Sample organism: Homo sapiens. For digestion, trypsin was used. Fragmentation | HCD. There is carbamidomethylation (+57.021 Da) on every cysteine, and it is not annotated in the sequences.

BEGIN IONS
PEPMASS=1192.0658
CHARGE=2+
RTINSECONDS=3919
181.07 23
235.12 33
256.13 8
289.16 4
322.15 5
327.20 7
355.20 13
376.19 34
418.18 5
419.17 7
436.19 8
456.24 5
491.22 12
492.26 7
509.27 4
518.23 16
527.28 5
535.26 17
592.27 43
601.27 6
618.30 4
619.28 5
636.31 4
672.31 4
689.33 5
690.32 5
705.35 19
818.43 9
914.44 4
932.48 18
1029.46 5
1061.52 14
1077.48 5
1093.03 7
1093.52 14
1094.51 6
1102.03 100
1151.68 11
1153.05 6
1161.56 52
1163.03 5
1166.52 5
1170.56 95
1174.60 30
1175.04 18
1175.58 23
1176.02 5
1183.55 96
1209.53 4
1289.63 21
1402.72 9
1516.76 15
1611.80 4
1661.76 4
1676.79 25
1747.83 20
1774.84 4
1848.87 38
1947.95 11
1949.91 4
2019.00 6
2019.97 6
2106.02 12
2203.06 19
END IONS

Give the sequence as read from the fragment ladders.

At charge 2+, a precursor m/z of 1192.0658 gives a neutral mass of 2382.117 Da.

The y-ion series, read from the C-terminus, with a start of 19.018 (water plus a proton):
y2 289.16: +270.14 = a gap, perhaps N + R
y3 376.19: +87.03 = S
y4 491.22: +115.03 = D
y5 592.27: +101.05 = T
y6 705.35: +113.08 = L/I
y7 818.43: +113.08 = L/I
y8 932.48: +114.05 = N
y9 1061.52: +129.04 = E
y10 1174.60: +113.08 = L/I
y11 1289.63: +115.03 = D
y12 1402.72: +113.09 = L/I
y13 1516.76: +114.04 = N
y14 1676.79: +160.03 = C(+57.02)
y15 1747.83: +71.04 = A
y16 1848.87: +101.04 = T
y17 1947.95: +99.08 = V
y19 2106.02: +158.07 = a gap, perhaps A + S, or G + T
y20 2203.06: +97.04 = P
How far from the last y ion to MH+? 180.06 = H with the terminal +43.01

The b series goes from the N-terminus, and its starting value is a proton (1.007):
b1 181.07: +180.06 = H with the terminal +43.01
b 436.19: +255.12 = an open gap
b 535.26: +99.07 = V
b 636.31: +101.05 = T
b 1094.51: +458.20 = an open gap
b 1209.53: +115.02 = D

The steps fix [+43.0058]-HP(158.07 Da)VTACNLDLENLLTDS(270.14 Da), where a mass stands for residues that they leave open. Any L could be I.

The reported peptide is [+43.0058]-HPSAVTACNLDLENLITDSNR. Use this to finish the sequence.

158.07: SA, 158.069 by calculation
270.14: NR, 270.144 by calculation
Peptide mass: 2382.123 Da (calculated).

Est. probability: 99%
Labelled peaks: 289.16 y2; 376.19 y3; 491.22 y4; 592.27 y5; 705.35 y6; 818.43 y7; 932.48 y8; 1061.52 y9; 1174.60 y10; 1289.63 y11; 1402.72 y12; 1516.76 y13; 1676.79 y14; 1747.83 y15; 1848.87 y16; 1947.95 y17; 2106.02 y19; 2203.06 y20; 1102.03 y20^2; 181.07 b1; 436.19 b4; 535.26 b5; 636.31 b6; 1094.51 b10; 1209.53 b11; 1093.03 y20-H2O^2; 1093.52 y20-NH3^2; 418.18 b4-H2O; 618.30 b6-H2O; 689.33 b7-H2O; 1077.48 b10-NH3; 1661.76 b15-NH3; 1774.84 b16-NH3; 1183.55 precursor-NH3^2; 256.13 int(PSA); 355.20 int(PSAV); 456.24 int(NLDL); 527.28 int(PSAVTA)